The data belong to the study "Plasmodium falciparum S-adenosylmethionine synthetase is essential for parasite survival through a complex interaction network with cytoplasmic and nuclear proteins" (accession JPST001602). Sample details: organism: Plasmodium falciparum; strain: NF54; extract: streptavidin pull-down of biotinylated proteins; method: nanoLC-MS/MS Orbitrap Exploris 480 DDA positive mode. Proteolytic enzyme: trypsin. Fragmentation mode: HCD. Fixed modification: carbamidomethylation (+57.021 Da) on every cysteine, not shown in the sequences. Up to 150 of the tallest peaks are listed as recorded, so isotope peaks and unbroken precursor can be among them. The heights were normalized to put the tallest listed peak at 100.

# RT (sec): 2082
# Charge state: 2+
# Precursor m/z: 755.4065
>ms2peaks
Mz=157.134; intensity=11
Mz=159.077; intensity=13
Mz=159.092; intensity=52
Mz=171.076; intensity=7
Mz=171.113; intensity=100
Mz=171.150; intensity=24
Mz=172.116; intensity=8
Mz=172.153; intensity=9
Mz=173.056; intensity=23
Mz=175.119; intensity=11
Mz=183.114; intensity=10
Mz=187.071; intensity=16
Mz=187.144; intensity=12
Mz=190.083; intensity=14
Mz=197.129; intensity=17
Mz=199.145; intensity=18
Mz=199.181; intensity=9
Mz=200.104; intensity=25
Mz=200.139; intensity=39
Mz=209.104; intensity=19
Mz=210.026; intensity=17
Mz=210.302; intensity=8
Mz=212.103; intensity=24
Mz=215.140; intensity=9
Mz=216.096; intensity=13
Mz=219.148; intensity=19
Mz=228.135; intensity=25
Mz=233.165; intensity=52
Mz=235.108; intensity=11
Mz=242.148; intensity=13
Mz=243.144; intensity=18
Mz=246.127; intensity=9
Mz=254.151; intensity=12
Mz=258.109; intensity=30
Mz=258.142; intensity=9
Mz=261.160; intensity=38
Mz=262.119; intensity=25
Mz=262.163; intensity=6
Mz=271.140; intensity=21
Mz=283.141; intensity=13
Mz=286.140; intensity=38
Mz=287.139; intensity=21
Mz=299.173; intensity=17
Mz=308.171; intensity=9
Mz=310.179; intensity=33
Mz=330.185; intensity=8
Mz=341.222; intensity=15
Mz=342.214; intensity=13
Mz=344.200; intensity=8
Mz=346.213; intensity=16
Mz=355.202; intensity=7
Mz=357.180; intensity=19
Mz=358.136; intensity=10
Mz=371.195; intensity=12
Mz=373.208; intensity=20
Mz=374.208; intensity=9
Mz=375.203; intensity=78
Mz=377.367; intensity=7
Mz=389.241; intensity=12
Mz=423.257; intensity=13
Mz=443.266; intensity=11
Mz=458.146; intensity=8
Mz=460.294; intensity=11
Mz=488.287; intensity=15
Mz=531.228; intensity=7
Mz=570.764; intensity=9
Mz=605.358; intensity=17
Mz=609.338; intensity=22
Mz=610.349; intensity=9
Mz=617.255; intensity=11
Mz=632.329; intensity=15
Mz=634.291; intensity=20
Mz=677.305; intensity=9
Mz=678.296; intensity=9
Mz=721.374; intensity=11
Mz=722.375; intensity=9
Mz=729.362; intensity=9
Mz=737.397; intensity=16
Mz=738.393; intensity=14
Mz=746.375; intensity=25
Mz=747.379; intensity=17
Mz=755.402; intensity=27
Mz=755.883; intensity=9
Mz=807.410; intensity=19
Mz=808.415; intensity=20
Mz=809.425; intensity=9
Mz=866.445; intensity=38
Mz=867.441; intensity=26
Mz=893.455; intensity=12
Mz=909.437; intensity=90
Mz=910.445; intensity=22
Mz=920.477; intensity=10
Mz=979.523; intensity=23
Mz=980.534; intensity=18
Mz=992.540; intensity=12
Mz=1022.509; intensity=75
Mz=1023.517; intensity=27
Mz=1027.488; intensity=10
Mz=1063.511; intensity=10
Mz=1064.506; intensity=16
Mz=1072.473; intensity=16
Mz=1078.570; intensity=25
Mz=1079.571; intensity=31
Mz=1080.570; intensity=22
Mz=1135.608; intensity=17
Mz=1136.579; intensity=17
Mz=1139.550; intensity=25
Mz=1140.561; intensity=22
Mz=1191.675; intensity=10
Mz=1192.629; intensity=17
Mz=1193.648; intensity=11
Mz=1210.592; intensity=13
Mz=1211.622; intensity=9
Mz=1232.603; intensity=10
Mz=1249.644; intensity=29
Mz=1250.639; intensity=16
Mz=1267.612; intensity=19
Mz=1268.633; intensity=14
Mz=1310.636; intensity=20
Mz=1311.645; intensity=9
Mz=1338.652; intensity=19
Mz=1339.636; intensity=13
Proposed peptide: IFNILYNNEIEK [high]
Monoisotopic mass: 1508.7875 Da
Intensity explained: 28%
Bonds covered: 8 of 11
Precursor neutral mass: 1508.798 Da
Labelled peaks:
- 233.165: a2
- 258.142: y2-H2O
- 261.160: b2
- 262.163: b2 13C
- 341.222: int. NIL
- 357.180: int. NEI
- 358.136: int. NNE
- 375.203: b3
- 389.241: y3
- 460.294: a4
- 488.287: b4
- 632.329: y5
- 746.375: y6
- 747.379: y6 13C
- 755.402: prec^2
- 909.437: y7
- 910.445: y7 13C
- 992.540: b8
- 1022.509: y8
- 1023.517: y8 13C
- 1135.608: y9
- 1232.603: y10-NH3
- 1249.644: y10
- 1250.639: y10 13C